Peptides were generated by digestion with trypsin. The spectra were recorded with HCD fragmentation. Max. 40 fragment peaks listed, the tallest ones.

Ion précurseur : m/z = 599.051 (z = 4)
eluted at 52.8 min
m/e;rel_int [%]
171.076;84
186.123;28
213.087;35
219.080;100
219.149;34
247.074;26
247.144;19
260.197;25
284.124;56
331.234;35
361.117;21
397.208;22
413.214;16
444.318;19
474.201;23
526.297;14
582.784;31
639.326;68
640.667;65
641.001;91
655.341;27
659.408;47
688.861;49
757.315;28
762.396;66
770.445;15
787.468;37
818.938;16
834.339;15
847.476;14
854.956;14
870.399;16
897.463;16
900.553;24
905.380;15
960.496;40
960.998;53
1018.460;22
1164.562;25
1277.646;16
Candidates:
  DMGGLPDALFVIDADHEH[+15.9949]IAIK: 25%
  DMGGLPDALFVIDADH[+15.9949]EHIAIK: 25%
The peaks do not settle the modification site.
Peak assignments under the best match: 213.087 is PD internal | 219.080 is a2 | 219.149 is FV-28 internal | 247.074 is b2 | 247.144 is FV internal | 260.197 is y2 | 284.124 is PDA internal | 331.234 is y3 | 361.117 is b4 | 397.208 is LPDA internal | 444.318 is y4 | 474.201 is b5 | 582.784 is y10^2+ | 639.326 is y11^2+ | 640.667 is y17^3+ | 641.001 is y17^3+ M+1 | 688.861 is y12^2+ | 757.315 is b8 | 762.396 is y13^2+ | 818.938 is y14^2+ | 870.399 is b9 | 960.496 is y17^2+ | 960.998 is y17^2+ M+1 | 1164.562 is y10 | 1277.646 is y11